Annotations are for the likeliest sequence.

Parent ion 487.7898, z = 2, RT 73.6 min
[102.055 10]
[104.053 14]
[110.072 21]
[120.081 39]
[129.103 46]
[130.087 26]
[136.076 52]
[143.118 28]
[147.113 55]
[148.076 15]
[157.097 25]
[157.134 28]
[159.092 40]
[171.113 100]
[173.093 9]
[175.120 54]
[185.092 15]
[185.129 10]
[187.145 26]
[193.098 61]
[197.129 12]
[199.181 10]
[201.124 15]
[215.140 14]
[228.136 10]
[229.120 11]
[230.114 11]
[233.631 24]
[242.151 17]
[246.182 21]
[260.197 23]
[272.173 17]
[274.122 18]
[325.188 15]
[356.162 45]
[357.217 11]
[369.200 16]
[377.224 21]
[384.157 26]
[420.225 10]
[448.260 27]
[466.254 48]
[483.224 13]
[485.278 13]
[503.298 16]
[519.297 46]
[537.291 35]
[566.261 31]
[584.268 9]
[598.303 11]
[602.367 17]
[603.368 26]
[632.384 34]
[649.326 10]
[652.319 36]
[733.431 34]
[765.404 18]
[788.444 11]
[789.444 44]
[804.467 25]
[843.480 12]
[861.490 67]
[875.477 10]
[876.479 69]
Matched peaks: 147.11 y1 | 246.18 y2 | 377.22 y3 | 448.26 y4 | 519.30 y5 | 632.38 y6 | 733.43 y7 | 804.47 y8 | 861.49 y9 | 171.11 b2 | 242.15 b3 | 129.10 y1-18 | 130.09 y1-17 | 843.48 y9-18 | 325.19 b4-18 | 143.12 a2 | 230.11 GAT internal | 274.12 AAM internal | 357.22 ATLA internal | 104.05 M immonium
Candidate peptides: {"LGATLAAMVK": "99%"}
Modifications: none | Precursor mass error: +2.1 ppm | Share of listed intensity explained: 37% | Bond coverage: 9 of 9 | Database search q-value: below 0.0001 | From protein: Lipase domain-containing protein (A0A8R1WJH7) | Species: Bombyx mori | Precursor neutral mass: 973.565 Da

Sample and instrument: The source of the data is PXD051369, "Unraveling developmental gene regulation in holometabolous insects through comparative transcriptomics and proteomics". Source organism: Bombyx mori. Conditions of this sample: material: whole animal; time: pupa, day 3 post-pupation; stage: pupa. Cleavage enzyme: trypsin. These are HCD spectra acquired on Orbitrap Exploris 480.